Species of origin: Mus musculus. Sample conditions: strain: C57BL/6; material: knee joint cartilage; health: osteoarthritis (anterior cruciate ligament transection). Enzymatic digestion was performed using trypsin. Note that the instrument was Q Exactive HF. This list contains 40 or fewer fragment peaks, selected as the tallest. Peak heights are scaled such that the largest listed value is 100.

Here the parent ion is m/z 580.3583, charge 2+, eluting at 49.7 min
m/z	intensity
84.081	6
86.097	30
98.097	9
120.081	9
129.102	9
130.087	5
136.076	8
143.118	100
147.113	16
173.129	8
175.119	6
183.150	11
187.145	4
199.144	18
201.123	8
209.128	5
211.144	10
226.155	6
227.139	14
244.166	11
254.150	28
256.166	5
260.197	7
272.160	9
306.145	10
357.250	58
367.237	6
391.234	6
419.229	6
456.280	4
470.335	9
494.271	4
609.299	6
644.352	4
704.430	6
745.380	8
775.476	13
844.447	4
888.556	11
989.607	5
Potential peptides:
#1 [+57.0215]-ITLAAYLPLK: 85%
Formula: C56H94N12O14 | Calculated mass: 1158.7012 Da | Precursor mass error: +0.7 ppm | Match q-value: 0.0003 | Protein match: Nuclear pore membrane glycoprotein 210 (Nup210, Q9QY81) | Protein positions: 635-644 | Taxon: Mus musculus | Precursor neutral mass: 1158.702 Da | Order not fixed by the main ion series: A5-Y6
Peak assignments: y1+ = 147.113; y2+ = 260.197; y3+ = 357.250; y4+ = 470.335; y6+ = 704.430; y7+ = 775.476; y8+ = 888.556; y9+ = 989.607; b2+ = 272.160; b4+ = 456.280; y1-H2O+ = 129.102; y1-NH3+ = 130.087; b2-H2O+ = 254.150; b3-H2O+ = 367.237; a1+ = 143.118; a2+ = 244.166; int(LP-CO) = 183.150; int(LP) = 211.144; int(LAA) = 256.166; int(AAY) = 306.145; int(LAAY) = 419.229; immonium K-NH3 = 84.081; immonium L/I = 86.097; immonium Y = 136.076